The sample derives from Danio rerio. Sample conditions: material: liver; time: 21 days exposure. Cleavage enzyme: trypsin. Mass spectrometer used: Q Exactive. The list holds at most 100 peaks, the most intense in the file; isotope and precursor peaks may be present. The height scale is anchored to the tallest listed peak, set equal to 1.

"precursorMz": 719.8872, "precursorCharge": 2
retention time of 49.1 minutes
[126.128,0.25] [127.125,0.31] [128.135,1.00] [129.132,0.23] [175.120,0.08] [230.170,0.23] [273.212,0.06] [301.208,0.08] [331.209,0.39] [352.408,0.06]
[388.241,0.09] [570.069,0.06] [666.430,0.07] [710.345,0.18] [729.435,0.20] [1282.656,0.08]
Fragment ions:
m/z 128.135: reporter ion
m/z 331.209: y3
m/z 127.125: reporter ion
m/z 126.128: reporter ion
m/z 230.170: intact tag
m/z 129.132: reporter ion
m/z 729.435: b5
m/z 710.345: y6
m/z 388.241: b2
m/z 301.208: b1
m/z 175.120: y1
m/z 273.212: a1
Call: [+229.1629]-ASILDYTDGVR (prob. 99%)
Mass error: -4.7 ppm; Matched intensity: 92%; Bond coverage: 5 of 10; Protein match: Complement C3a, tandem duplicate 3 (c3a.3, F1QX13); Residues: 910-920